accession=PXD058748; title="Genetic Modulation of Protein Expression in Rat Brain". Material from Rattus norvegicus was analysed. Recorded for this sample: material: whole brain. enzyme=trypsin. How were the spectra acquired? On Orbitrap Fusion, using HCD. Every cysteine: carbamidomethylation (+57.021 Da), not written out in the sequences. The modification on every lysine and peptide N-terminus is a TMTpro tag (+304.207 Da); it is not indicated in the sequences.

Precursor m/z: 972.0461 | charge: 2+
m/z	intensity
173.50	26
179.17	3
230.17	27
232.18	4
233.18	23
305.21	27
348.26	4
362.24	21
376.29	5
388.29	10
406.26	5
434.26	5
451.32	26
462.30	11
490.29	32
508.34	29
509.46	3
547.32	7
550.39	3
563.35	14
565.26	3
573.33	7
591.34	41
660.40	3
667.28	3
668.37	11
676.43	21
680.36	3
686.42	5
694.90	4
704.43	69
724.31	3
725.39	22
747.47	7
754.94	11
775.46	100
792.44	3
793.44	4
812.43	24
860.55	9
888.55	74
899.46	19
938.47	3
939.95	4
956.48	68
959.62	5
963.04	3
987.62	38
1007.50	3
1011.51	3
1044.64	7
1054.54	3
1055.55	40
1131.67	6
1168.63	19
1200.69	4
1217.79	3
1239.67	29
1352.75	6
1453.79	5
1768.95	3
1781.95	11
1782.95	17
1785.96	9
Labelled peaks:
451.32 y1 +K
508.34 y2 +G
668.37 y3 +C
725.39 y4 +G
812.43 y5 +S
899.46 y6 +S
956.48 y7 +G
1055.55 y8 +V
1168.63 y9 +L
1239.67 y10 +A
1352.75 y11 +L
1453.79 y12 +T
362.24 b1 +G
490.29 b2 +Q
591.34 b3 +T
704.43 b4 +L
775.46 b5 +A
888.55 b6 +L
987.62 b7 +V
1044.64 b8 +G
1131.67 b9 +S
938.47 y7-H2O
573.33 b3-H2O
686.42 b4-H2O
1200.69 b10-H2O
462.30 a2
563.35 a3
676.43 a4
747.47 a5
860.55 a6
959.62 a7
963.04 precursor-H2O++
305.21 whole tag
Shortlist:
1) GQTLALVGSSGCGK 0.99
Calculated mass: 1942.0803 Da
Error: -1.4 ppm
Intensity explained: 78%
Backbone bonds with an ion: 13 of 13
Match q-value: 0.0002